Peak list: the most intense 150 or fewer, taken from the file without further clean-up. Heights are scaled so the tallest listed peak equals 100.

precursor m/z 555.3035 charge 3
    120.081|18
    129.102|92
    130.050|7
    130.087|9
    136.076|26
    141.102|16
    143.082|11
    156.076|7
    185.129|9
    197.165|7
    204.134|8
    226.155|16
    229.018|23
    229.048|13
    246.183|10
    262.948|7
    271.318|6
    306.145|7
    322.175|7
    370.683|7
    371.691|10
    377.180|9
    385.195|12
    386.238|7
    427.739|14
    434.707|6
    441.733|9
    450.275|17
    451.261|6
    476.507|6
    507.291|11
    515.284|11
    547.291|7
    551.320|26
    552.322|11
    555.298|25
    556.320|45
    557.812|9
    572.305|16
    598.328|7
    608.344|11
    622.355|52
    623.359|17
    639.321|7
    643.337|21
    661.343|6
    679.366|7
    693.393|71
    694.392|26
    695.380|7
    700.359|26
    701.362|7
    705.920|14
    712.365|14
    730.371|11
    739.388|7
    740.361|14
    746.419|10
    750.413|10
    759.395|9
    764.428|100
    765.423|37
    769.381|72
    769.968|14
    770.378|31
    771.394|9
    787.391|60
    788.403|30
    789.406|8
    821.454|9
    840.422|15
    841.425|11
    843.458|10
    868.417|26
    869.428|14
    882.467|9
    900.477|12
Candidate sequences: {"K[Carbamidomethyl]TVEGAGSIAAATGFVK": "outside chance, 20%", "[Carbamidomethyl]-KTVEGAGSIAAATGFVK": "outside chance, 20%", "KTVE[Carbamidomethyl]GAGSIAAATGFVK": "outside chance, 15%"}
Measured neutral mass: 1662.889 Da
Peaks accounted for (top candidate): 246.183 = y_2, 450.275 = y_4, 551.320 = y_5, 622.355 = y_6, 693.393 = y_7, 764.428 = y_8, 386.238 = b_3, 515.284 = b_4, 572.305 = b_5, 643.337 = b_6, 322.175 = b_6^2, 700.359 = b_7, 787.391 = b_8, 900.477 = b_9, 759.395 = b_16^2, 129.102 = y_1-H2O, 130.087 = y_1-NH3, 746.419 = y_8-H2O, 769.381 = b_8-H2O, 385.195 = b_8-H2O^2, 882.467 = b_9-H2O, 441.733 = b_9-H2O^2, 143.082 = internal-AA, 185.129 = internal-IA, 306.145 = internal-TGF, 377.180 = internal-ATGF, 120.081 = Imm-F, 552.322 = y_5 isotope, 623.359 = y_6 isotope, 694.392 = y_7 isotope, 701.362 = b_7 isotope, 770.378 = b_8-H2O isotope

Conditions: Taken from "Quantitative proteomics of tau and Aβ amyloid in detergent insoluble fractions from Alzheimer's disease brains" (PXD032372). Material from Homo sapiens was analysed. The sample: material: frontal cortex; clinical group: Alzheimer's disease. Protein digestion was performed with Lys-N. Note that the data were acquired on Orbitrap Eclipse with HCD fragmentation.